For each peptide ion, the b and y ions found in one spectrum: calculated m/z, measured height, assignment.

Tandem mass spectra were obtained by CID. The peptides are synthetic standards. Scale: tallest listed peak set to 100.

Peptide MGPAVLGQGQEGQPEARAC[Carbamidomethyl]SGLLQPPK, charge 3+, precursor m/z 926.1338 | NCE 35
341.218	7	y3+
357.159	3	b4+
456.228	9	b5+
569.312	11	b6+
613.837	1	y11++
626.333	2	b7+
649.356	6	y12++
754.392	4	b8+
762.404	41	y14++
826.433	2	y15++
853.918	2	b17++
854.944	15	y16++
919.465	2	y17++
939.472	2	b10+
983.494	8	y18++
999.529	1	y9+
1012.005	34	y19++
1012.967	13	b20++
1068.514	7	b11+
1070.566	2	y10+
1076.034	14	y20++
1098.020	2	b22++
1104.545	100	y21++
1154.562	3	b23++
1161.087	93	y22++
1210.621	19	y23++
1218.592	12	b24++
1246.140	3	y24++
1253.594	10	b13+
1294.666	2	y25++
1323.177	2	y26++

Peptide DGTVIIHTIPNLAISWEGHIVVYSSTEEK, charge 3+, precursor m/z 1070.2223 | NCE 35
373.172	4	b4+
486.256	11	b5+
506.246	4	y4+
581.317	7	b11++
593.278	7	y5+
599.340	9	b6+
637.859	2	b12++
646.330	7	y11++
673.377	5	b13++
674.841	5	y12++
680.310	16	y6+
729.919	4	b14++
736.399	18	b7+
739.362	5	y13++
773.435	4	b15++
832.402	5	y14++
837.446	15	b8+
843.373	35	y7+
866.475	2	b16++
875.918	18	y15++
930.996	4	b17++
932.460	35	y16++
942.441	29	y8+
950.531	27	b9+
967.978	9	y17++
1024.520	5	y18++
1028.036	15	b19++
1041.510	53	y9+
1047.583	7	b10+
1081.542	2	y19++
1084.579	18	b20++
1130.068	100	y20++
1134.113	27	b21++
1154.594	18	y10+
1161.626	4	b11+
1183.647	27	b22++
1186.610	35	y21++
1274.710	4	b12+
1291.653	13	y11+
1308.695	4	b24++
1345.747	9	b13+
1348.674	29	y12+
1352.211	4	b25++
1362.206	7	y24++
1402.734	4	b26++
1418.748	16	y25++
1458.832	24	b14+
1468.282	29	y26++
1477.717	7	y13+
1545.864	4	b15+
1547.316	5	y28++
1663.796	5	y14+
1750.828	13	y15+
1860.985	4	b17+
1863.912	5	y16+

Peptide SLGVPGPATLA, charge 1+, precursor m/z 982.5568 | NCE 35
472.277	4	y5+
608.340	4	b7+
626.351	100	y7+
679.377	2	b8+
725.419	2	y8+
780.425	4	b9+
782.441	3	y9+
893.509	13	b10+

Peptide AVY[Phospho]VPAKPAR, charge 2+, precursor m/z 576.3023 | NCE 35
175.119	2	y1+
246.156	1	y2+
320.200	12	y6++
343.209	23	y3+
369.735	2	y7++
405.202	1	b7++
414.142	44	b3+
453.728	1	b8++
471.304	7	y4+
489.246	2	b9++
491.250	33	y8++
513.211	44	b4+
540.784	12	y9++
542.341	6	y5+
610.264	2	b5+
639.394	100	y6+
681.301	5	b6+
738.462	21	y7+
809.396	5	b7+
906.448	1	b8+
977.486	3	b9+
981.492	20	y8+

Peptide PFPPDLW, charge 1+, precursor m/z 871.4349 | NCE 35
530.261	1	y4+
554.261	4	b5+
627.314	100	y5+
667.345	7	b6+
774.382	2	y6+

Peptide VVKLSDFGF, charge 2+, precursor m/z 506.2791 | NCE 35
166.086	18	y1+
199.144	23	b2+
223.108	14	y2+
264.181	4	b5++
327.239	7	b3+
370.176	7	y3+
395.229	2	b7++
407.211	4	y7++
423.740	21	b8++
440.323	10	b4+
456.745	6	y8++
485.203	20	y4+
527.355	19	b5+
572.235	8	y5+
642.382	9	b6+
685.319	25	y6+
789.451	20	b7+
813.414	100	y7+
846.472	31	b8+
912.483	6	y8+

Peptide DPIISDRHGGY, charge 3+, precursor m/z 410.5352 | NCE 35
182.081	2	y1+
213.087	14	b2+
239.103	2	y2+
295.146	13	y5++
296.124	3	y3+
326.171	15	b3+
352.659	5	y6++
396.175	63	y7++
399.211	95	b7++
433.183	1	y4+
439.255	3	b4+
452.717	90	y8++
467.741	5	b8++
496.251	12	b9++
509.259	100	y9++
524.762	8	b10++
526.287	2	b5+
557.786	8	y10++
589.284	2	y5+
641.314	1	b6+
704.311	2	y6+
791.343	3	y7+

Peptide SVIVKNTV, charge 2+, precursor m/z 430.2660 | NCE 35
187.108	39	b2+
219.134	3	y2+
300.192	8	b3+
333.177	2	y3+
337.216	39	y6++
371.727	100	b7++
386.750	2	y7++
399.260	22	b4+
461.272	36	y4+
527.355	2	b5+
560.340	47	y5+
641.398	3	b6+
673.424	98	y6+
742.446	35	b7+

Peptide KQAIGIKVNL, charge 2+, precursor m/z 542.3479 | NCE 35
246.145	18	y2+
257.161	11	b2+
293.700	2	y5++
328.198	12	b3+
345.213	9	y3+
370.245	4	b7++
378.753	1	y7++
419.779	14	b8++
441.282	35	b4+
473.308	57	y4+
476.801	50	b9++
478.300	14	y9++
498.303	7	b5+
586.392	10	y5+
611.388	68	b6+
643.414	81	y6+
739.482	41	b7+
756.498	41	y7+
827.535	100	y8+
838.551	43	b8+
952.594	1	b9+
955.594	63	y9+

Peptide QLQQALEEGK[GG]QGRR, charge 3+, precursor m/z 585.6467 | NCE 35
175.119	2	y1+
242.150	6	b2+
258.654	2	y4++
370.208	5	b3+
379.723	2	y5++
408.233	28	y6++
472.755	30	y7++
498.267	2	b4+
516.300	1	y4+
537.276	40	y8++
593.818	75	y9++
620.320	4	b10++
629.337	63	y10++
684.349	25	b11++
693.366	100	y11++
712.860	2	b12++
757.395	55	y12++
758.438	50	y5+
790.911	5	b13++
813.937	6	y13++
815.459	2	y6+
944.502	1	y7+
997.495	1	b9+

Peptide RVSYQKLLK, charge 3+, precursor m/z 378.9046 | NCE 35
130.602	43	y2++
147.113	51	y1+
187.144	1	y3++
251.192	10	y4++
256.177	22	b2+
260.197	28	y2+
315.221	7	y5++
317.669	7	b5++
343.209	81	b3+
373.281	38	y3+
381.716	4	b6++
396.753	7	y6++
438.259	80	b7++
440.269	4	y7++
489.803	7	y8++
494.801	100	b8++
501.376	97	y4+
506.272	91	b4+
629.434	17	y5+
634.331	72	b5+
762.426	16	b6+
875.510	1	b7+
879.530	1	y7+

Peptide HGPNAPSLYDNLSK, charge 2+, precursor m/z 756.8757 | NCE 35
234.145	4	y2+
347.229	4	y3+
406.183	5	b4+
461.272	25	y4+
469.230	1	b9++
477.220	24	b5+
518.769	3	y9++
554.288	1	y10++
574.273	2	b6+
576.299	12	y5+
583.765	3	b11++
611.309	1	y11++
640.307	14	b12++
659.836	16	y12++
661.305	4	b7+
683.823	3	b13++
688.346	40	y13++
739.362	23	y6+
774.389	12	b8+
852.446	4	y7+
937.453	13	b9+
939.478	6	y8+
1036.531	100	y9+
1052.480	38	b10+
1107.568	16	y10+
1166.522	14	b11+
1221.611	4	y11+
1279.607	27	b12+
1318.664	56	y12+
1366.639	10	b13+
1375.685	21	y13+